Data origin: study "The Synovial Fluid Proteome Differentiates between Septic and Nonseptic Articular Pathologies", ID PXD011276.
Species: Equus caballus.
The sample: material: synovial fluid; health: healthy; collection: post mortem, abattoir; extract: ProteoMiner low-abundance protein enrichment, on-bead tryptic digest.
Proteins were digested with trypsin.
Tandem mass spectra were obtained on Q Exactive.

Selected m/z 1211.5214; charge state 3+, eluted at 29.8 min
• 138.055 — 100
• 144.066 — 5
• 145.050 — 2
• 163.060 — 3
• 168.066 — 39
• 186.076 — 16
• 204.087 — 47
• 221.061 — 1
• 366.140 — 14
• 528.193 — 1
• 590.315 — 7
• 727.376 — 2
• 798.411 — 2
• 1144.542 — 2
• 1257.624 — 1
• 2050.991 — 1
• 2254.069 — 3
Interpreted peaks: 590.315 is y6 | 727.376 is y7 +H | 798.411 is y8 +A | 1144.542 is y11 +C(cam)SV | 1257.624 is y12 +I | 138.055 is ox HexNAc fragment | 144.066 is ox HexNAc fragment | 168.066 is ox HexNAc-2H2O | 186.076 is ox HexNAc-H2O | 204.087 is ox HexNAc | 366.140 is ox HexHexNAc | 528.193 is ox Hex2HexNAc | 2050.991 is Y0 | 2254.069 is Y1
Candidate peptides:
1. SSLN(HexNAc3Hex6)QTYIC(cam)SVAHPASSTK (very likely)
Formula: C146H238N28O76S | Precursor mass error: +2.3 ppm | Intensity explained: 98% | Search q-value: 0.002 | Protein match: Immunoglobulin heavy constant mu (IGHM, H9GZQ9) | Residues: 203-221 | Species: Equus caballus | Measured neutral mass: 3631.542 Da